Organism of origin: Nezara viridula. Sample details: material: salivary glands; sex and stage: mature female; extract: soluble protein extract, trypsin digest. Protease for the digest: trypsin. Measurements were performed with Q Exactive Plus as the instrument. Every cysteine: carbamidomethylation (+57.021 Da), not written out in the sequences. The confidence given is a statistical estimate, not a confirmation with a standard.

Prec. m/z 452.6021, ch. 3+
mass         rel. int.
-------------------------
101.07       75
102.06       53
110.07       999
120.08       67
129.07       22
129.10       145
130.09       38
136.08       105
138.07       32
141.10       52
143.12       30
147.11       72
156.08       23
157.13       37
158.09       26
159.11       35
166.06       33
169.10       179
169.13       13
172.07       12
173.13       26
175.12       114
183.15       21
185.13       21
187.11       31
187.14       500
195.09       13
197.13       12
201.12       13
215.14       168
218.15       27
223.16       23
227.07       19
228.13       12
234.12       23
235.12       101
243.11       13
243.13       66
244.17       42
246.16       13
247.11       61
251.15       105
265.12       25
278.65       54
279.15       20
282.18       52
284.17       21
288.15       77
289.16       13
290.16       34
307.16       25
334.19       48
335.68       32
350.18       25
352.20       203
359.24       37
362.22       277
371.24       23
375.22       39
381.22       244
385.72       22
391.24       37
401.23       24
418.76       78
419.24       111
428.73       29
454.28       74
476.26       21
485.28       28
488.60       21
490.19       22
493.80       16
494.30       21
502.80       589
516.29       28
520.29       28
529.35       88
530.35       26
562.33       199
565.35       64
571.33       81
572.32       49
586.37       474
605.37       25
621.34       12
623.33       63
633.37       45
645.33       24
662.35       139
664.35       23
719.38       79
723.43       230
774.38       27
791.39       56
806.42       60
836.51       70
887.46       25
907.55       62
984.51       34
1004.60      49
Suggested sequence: TLHPAIHGGILAR [99%]
Mods: none | Precursor mass error: +0.8 ppm | Explained intensity: 66% | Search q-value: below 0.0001 | Protein match: Bifunctional purine biosynthesis protein ATIC (NEZAVI_LOCUS11841, A0A9P0MQ80) | Residues: 71-83 | Neutral mass: 1354.784 Da | Stretches of unproven order: T1-L2, G8-I10
Interpreted peaks: 110.07 = Imm-H, 141.10 = int(PA-CO), 157.13 = int(AI-CO), 158.09 = y_1-NH3, 169.10 = int(PA), 175.12 = y_1, 185.13 = int(AI), 187.14 = a_2, 195.09 = int(HG), 197.13 = b_2-H2O, 215.14 = b_2, 223.16 = int(LH-CO), 228.13 = int(GGI), 235.12 = int(HP), 246.16 = y_2, 251.15 = int(LH), 282.18 = int(PAI), 334.19 = b_3-H2O, 352.20 = b_3, 359.24 = y_3, 362.22 = y_7(2+), 381.22 = y_11(3+), 385.72 = b_7(2+), 418.76 = y_8(2+), 419.24 = int(LHPA), 454.28 = y_9(2+), 476.26 = int(PAIHG), 502.80 = y_10(2+), 520.29 = b_5, 571.33 = y_11(2+), 586.37 = y_6, 605.37 = a_6, 633.37 = b_6, 723.43 = y_7, 836.51 = y_8, 907.55 = y_9, 1004.60 = y_10
Another precursor seems to contribute: IETHLTKPLEENINR (4+, m/z 452.50): 243.13 = b_2, 289.16 = y_2, 516.29 = y_4, 774.38 = y_6, 887.46 = y_7, 984.51 = y_8